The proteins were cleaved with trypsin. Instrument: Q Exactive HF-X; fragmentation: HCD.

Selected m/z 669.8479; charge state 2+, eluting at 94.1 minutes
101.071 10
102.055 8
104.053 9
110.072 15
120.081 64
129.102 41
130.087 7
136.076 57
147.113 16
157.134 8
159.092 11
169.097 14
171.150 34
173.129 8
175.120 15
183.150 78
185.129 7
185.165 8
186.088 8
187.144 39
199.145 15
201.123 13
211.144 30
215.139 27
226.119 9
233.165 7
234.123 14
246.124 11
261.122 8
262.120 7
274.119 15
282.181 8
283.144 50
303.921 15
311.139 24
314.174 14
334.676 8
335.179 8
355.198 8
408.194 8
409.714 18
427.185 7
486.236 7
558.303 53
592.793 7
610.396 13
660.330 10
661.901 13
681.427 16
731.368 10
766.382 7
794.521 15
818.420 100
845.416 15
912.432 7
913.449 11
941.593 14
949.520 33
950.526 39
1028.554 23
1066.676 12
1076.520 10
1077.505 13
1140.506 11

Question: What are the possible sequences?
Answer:
  FYPIPYPQWK (confidence 0.99)

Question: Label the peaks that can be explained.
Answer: Q immonium (101.071), F immonium (120.081), y1-H2O (129.102), y1-NH3 (130.087), Y immonium (136.076), y1 (147.113), W immonium (159.092), a2 (283.144), b2 (311.139), b3 (408.194), y6++ (409.714), internal PYPQ (486.236), y4 (558.303), y6 (818.420), y8 (1028.554)

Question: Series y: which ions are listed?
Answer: y1, y4, y6 and y8.

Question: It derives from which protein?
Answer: Alpha-1,4-N-acetylglucosaminyltransferase (A4gnt, Q14BT6), residues 261 to 270.

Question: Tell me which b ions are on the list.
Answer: b2 and b3.

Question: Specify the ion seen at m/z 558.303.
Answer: The peak at m/z 558.303 belongs to y4, i.e. the last 4 residues (PQWK), charge 1+.